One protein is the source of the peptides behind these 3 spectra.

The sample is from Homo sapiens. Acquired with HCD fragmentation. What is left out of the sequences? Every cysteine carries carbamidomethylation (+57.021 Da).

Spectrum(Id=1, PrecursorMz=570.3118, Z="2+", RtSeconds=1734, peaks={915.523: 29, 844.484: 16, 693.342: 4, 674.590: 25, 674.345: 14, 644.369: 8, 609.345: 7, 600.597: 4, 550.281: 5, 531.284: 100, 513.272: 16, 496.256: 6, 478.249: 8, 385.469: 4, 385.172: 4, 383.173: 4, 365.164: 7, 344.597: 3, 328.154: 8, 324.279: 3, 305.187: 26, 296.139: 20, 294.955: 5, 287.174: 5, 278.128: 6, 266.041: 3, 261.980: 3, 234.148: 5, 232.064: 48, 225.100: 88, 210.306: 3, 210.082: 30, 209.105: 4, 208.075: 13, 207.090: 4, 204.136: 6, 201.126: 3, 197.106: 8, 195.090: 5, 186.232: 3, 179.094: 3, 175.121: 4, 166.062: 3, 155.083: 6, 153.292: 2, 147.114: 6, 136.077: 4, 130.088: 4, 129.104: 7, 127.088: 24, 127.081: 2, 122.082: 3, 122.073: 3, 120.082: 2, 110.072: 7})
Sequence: SHASLIPETGK, confident, 99%
Ion assignments:
ion	m/z
imm(H)	110.072
y(1)-H2O	129.104
y(1)-NH3	130.088
y(1)	147.114
a(2)	197.106
internal-SL	201.126
y(2)	204.136
b(2)-H2O	207.090
internal-HA	209.105
b(2)	225.100
b(3)-H2O	278.128
y(3)-H2O	287.174
b(3)	296.139
y(3)	305.187
internal-PET	328.154
b(4)-H2O	365.164
b(4)	383.173
b(5)-H2O	478.249
b(5)	496.256
y(5)-H2O	513.272
y(5)	531.284
b(6)	609.345
y(6)	644.369
y(8)	844.484
y(9)	915.523

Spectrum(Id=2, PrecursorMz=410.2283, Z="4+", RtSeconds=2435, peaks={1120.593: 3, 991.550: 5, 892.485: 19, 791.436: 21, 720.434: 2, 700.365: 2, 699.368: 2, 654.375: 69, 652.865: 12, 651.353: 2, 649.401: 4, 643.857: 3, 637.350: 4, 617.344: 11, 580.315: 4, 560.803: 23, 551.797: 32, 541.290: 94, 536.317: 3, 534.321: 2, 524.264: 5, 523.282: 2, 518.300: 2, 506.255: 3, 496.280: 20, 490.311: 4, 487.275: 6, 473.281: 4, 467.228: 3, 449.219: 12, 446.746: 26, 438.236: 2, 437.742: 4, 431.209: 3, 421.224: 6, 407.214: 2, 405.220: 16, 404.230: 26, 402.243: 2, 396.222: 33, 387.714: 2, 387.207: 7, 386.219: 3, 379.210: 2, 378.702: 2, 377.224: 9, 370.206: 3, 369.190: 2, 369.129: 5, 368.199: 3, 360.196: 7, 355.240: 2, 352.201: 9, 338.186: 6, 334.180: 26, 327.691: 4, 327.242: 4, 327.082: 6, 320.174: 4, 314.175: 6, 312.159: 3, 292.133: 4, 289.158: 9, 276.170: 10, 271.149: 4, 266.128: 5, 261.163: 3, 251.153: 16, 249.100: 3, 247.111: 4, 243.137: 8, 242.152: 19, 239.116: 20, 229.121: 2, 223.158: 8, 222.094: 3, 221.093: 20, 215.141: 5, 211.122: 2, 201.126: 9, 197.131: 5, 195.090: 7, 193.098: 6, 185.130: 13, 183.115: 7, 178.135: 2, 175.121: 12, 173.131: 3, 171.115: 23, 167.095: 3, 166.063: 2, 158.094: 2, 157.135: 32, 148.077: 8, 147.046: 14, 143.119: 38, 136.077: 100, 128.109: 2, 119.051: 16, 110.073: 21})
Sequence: YGLAIEVTHLHQTR, confident, 99%
Ion assignments:
ion	m/z
imm(H)	110.073
imm(Y)	136.077
internal-GL-CO	143.119
internal-LA-CO	157.135
y(1)-NH3	158.094
internal-GL	171.115
internal-VT-CO	173.131
y(1)	175.121
internal-VT-H2O	183.115
internal-LA	185.130
a(2)	193.098
internal-VT	201.126
internal-TH-CO	211.122
internal-IE-CO	215.141
b(2)	221.093
internal-HL-CO	223.158
internal-EV	229.121
internal-TH	239.116
internal-GLA	242.152
internal-IE	243.137
internal-HL	251.153
internal-HQ	266.128
y(4)^2	271.149
y(2)	276.170
internal-AIE	314.175
internal-VTH-H2O	320.174
y(5)^2	327.691
b(3)	334.180
internal-VTH	338.186
internal-THL	352.201
internal-GLAI	355.240
a(4)	377.224
internal-LHQ	379.210
y(3)-H2O	386.219
b(4)-H2O	387.207
y(6)^2	396.222
y(3)	404.230
b(4)	405.220
y(7)-H2O^2	437.742
y(7)-NH3^2	438.236
y(7)^2	446.746
internal-EVTH	467.228
y(8)-H2O^2	487.275
a(5)	490.311
y(8)^2	496.280
b(5)	518.300
y(4)-H2O	523.282
y(4)-NH3	524.264
y(4)	541.290
y(9)-H2O^2	551.797
y(9)^2	560.803
y(10)^2	617.344
y(5)-NH3	637.350
y(11)-H2O^2	643.857
y(11)^2	652.865
y(5)	654.375
y(6)	791.436
y(7)	892.485
y(8)	991.550
y(9)	1120.593

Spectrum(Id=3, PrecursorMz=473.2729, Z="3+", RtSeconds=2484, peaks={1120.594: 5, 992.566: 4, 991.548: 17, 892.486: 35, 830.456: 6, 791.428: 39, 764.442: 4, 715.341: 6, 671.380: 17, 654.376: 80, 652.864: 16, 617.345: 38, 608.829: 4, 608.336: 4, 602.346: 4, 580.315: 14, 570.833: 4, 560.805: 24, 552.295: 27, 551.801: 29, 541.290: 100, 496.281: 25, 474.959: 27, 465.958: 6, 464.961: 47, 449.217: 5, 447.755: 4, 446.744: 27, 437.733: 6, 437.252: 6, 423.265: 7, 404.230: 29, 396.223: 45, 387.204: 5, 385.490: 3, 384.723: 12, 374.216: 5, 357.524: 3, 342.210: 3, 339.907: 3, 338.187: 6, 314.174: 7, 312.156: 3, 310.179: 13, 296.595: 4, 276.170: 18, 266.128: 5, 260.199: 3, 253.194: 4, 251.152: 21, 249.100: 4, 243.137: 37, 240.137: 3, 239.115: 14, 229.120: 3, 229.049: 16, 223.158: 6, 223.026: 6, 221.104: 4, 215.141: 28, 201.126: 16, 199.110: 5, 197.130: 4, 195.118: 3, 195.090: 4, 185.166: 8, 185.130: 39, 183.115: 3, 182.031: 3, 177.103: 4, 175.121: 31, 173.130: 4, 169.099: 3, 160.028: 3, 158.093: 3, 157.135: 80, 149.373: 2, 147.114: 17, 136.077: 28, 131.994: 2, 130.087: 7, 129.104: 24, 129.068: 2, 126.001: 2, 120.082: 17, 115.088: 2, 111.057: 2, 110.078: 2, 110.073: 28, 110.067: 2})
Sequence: LAIEVTHLHQTR, confident, 99%
Ion assignments:
ion	m/z
imm(H)	110.073
a(2)	157.135
y(1)-NH3	158.093
internal-VT-CO	173.130
y(1)	175.121
internal-VT-H2O	183.115
b(2)	185.130
internal-VT	201.126
internal-IE-CO	215.141
internal-TH-H2O	221.104
internal-HL-CO	223.158
internal-EV	229.120
internal-TH	239.115
internal-IE	243.137
internal-HL	251.152
internal-HQ	266.128
y(2)	276.170
internal-AIE	314.174
internal-VTH	338.187
y(3)-NH3	387.204
y(6)^2	396.223
y(3)	404.230
y(7)^2	446.744
y(8)^2	496.281
y(4)	541.290
y(9)-H2O^2	551.801
y(9)-NH3^2	552.295
y(9)^2	560.805
y(10)-H2O^2	608.336
y(10)-NH3^2	608.829
y(10)^2	617.345
y(11)^2	652.864
y(5)	654.376
b(7)	764.442
y(6)	791.428
y(7)	892.486
y(8)	991.548
y(9)	1120.594

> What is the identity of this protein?
Bone morphogenetic protein 4 (BMP4, P12644).

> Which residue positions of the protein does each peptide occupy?
SHASLIPETGK (22-32), YGLAIEVTHLHQTR (232-245), LAIEVTHLHQTR (234-245).

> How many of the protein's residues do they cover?
25 of 408 residues, which is 6%.